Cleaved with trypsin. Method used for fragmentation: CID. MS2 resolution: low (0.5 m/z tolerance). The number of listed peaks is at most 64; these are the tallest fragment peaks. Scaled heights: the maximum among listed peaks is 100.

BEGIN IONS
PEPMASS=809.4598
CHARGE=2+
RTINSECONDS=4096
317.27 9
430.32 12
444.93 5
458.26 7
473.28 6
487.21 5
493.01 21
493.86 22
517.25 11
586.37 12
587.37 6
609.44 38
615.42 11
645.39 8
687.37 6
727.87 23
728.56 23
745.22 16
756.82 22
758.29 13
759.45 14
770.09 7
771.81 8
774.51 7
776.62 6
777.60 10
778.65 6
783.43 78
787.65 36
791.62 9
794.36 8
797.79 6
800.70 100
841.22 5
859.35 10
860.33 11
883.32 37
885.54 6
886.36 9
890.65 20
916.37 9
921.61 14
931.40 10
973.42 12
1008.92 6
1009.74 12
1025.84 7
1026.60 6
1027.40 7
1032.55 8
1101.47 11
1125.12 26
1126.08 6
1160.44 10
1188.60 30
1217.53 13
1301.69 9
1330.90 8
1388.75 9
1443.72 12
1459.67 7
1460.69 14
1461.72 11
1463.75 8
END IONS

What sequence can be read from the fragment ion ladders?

The precursor m/z of 809.4598 at charge 2+ translates to a neutral mass of 1616.905 Da.

y series read C-terminus first; origin at water plus a proton (19.018):
y ion 458.26: +439.24 = an unresolved gap
y ion 586.37: +128.11 = Q
y ion 687.37: +101.00 = T
y ion 758.29: +70.92 = A
y ion 859.35: +101.06 = T
y ion 973.42: +114.07 = N
y ion 1101.47: +128.05 = Q
y ion 1188.60: +87.13 = S
y ion 1301.69: +113.09 = L/I
From the last y ion to the whole peptide (MH+): 316.22 = S with the terminal +229.16

For the b series, read from the N-terminus and start from a proton (1.007):
b1 317.27: +316.26 = S with the terminal +229.16
b2 430.32: +113.05 = L/I
b3 517.25: +86.93 = S
b4 645.39: +128.14 = Q
b5 759.45: +114.06 = N
b6 860.33: +100.88 = T
b7 931.40: +71.07 = A
b8 1032.55: +101.15 = T
b9 1160.44: +127.89 = Q
b10 1217.53: +57.09 = G
b11 1330.90: +113.37 = L/I
b12 1443.72: +112.82 = L/I
Remaining mass between the last b ion and MH+ - H2O: 156.18 = R

The matched peptide is [+229.1629]-SLSQNTATQGLLR, calculated mass 1616.905 Da. Telling L from I takes more than these masses.

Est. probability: 0.99
Fragment assignments: [(458.26, "y4"), (586.37, "y5"), (687.37, "y6"), (758.29, "y7"), (859.35, "y8"), (973.42, "y9"), (487.21, "y9++"), (1101.47, "y10"), (1188.60, "y11"), (1301.69, "y12"), (317.27, "b1"), (430.32, "b2"), (517.25, "b3"), (645.39, "b4"), (759.45, "b5"), (860.33, "b6"), (931.40, "b7"), (1032.55, "b8"), (1160.44, "b9"), (1217.53, "b10"), (1330.90, "b11"), (1443.72, "b12"), (800.70, "prec-H2O++"), (587.37, "y5 isotope")]